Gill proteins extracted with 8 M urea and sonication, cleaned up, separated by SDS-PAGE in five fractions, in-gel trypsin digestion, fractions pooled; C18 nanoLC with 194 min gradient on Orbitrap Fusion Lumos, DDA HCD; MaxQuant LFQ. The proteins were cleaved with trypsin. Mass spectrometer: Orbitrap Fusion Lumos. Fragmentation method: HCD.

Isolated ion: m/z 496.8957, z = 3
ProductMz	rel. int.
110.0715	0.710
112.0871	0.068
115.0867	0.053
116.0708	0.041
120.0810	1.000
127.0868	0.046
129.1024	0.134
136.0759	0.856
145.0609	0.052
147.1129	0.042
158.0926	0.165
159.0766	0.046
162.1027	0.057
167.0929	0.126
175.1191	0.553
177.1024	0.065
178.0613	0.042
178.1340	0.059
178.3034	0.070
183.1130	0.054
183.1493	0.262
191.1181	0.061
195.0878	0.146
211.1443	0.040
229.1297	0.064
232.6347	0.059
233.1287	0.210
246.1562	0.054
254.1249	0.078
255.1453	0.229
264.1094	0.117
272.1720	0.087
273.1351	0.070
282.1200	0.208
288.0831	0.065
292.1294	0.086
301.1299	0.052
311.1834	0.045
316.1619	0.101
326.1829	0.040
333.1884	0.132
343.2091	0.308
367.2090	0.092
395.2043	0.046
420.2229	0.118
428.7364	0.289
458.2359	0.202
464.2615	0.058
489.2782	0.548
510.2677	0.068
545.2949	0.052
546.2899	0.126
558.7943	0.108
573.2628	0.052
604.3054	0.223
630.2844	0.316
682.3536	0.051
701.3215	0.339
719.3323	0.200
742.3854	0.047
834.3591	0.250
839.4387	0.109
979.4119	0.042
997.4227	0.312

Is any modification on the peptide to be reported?
No, none.

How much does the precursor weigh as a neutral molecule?
The neutral mass is 1487.665 Da, from (m/z − 1.00728) × 3.

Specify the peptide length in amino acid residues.
14 residues in total.

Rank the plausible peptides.
1. PLSGHYDDDGVSAR (0.99)

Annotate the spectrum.
- 110.0715: H immonium
- 112.0871: R-NH3 immonium
- 136.0759: Y immonium
- 145.0609: SG internal
- 158.0926: y1-NH3
- 159.0766: SA internal
- 167.0929: GH-CO internal
- 175.1191: y1
- 183.1493: a2
- 195.0878: GH internal
- 211.1443: b2
- 229.1297: y2-NH3
- 246.1562: y2
- 264.1094: SGH-H2O internal
- 273.1351: HY-CO internal
- 282.1200: SGH internal
- 288.0831: DDG internal
- 301.1299: HY internal
- 316.1619: y3-NH3
- 333.1884: y3
- 395.2043: LSGH internal
- 489.2782: y5
- 604.3054: y6
- 701.3215: y7-H2O
- 719.3323: y7
- 834.3591: y8
- 979.4119: y9-H2O
- 997.4227: y9

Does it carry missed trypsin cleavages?
None.

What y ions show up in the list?
y1, y2, y3, y5, y6, y7, y8 and y9.

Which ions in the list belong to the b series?
b2.